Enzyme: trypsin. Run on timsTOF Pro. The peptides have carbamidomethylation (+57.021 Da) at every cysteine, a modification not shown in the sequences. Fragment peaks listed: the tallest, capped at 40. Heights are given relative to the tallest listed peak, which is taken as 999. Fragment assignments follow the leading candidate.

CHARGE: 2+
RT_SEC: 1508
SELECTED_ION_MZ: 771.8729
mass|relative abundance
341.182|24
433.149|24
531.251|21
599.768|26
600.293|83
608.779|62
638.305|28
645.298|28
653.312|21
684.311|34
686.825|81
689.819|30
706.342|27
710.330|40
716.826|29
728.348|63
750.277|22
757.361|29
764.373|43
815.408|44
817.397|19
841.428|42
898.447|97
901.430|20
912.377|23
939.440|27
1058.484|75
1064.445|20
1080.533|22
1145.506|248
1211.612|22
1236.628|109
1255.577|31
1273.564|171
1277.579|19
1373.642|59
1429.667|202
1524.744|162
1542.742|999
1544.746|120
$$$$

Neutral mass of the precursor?
The value is 1541.731 Da, the product of (m/z − 1.00728) and 2.

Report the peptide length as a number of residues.
The peptide has 15 residues.

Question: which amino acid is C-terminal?
That is lysine (K).

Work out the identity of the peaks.
599.768: y11-H2O^2, 600.293: y5, 608.779: y11^2, 645.298: b7, 684.311: b8-H2O, 686.825: y13^2, 689.819: b14-H2O^2, 706.342: y14-H2O^2, 728.348: y6, 815.408: b9, 841.428: y7, 898.447: y8, 1058.484: y9, 1080.533: b11, 1145.506: y10, 1236.628: b13, 1255.577: y12-H2O, 1273.564: y12, 1429.667: y14, 1542.742: p

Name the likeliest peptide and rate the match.
LGVGASCGIQHGVCK (99%)